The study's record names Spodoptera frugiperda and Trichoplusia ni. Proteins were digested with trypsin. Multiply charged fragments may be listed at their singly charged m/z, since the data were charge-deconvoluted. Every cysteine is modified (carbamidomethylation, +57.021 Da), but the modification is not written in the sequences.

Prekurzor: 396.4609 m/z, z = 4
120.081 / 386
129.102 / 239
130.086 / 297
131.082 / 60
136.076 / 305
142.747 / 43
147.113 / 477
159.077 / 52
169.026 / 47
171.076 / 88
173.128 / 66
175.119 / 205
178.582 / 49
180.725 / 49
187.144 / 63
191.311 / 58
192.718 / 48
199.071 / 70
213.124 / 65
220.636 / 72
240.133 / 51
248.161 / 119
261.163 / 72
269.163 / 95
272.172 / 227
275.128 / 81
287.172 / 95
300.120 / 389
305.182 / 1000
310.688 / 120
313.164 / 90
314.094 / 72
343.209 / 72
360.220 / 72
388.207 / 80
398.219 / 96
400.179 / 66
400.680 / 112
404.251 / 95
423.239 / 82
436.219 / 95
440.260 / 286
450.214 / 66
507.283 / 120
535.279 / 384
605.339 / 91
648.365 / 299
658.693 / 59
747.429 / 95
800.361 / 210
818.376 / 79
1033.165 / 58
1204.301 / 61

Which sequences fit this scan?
{"LFHHIVESDTVGTK": 0.99}

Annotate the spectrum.
immonium F at 120.081, y1-H2O at 129.102, y1-NH3 at 130.086, internal-GT-CO at 131.082, y1 at 147.113, internal-GT at 159.077, y2 at 248.161, b2 at 261.163, internal-HH at 275.128, y3-H2O at 287.172, y3 at 305.182, internal-HHI at 388.207, b3 at 398.219, y4 at 404.251, a4 at 507.283, b4 at 535.279, b5 at 648.365, b6 at 747.429

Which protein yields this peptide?
Structural maintenance of chromosomes protein (LOC118276240, A0A9R0DEU8, Spodoptera frugiperda), residues 559 to 572; the same sequence is also encoded elsewhere (other genes: 2).

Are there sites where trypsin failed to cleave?
Zero.

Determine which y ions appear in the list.
y1, y2, y3 and y4.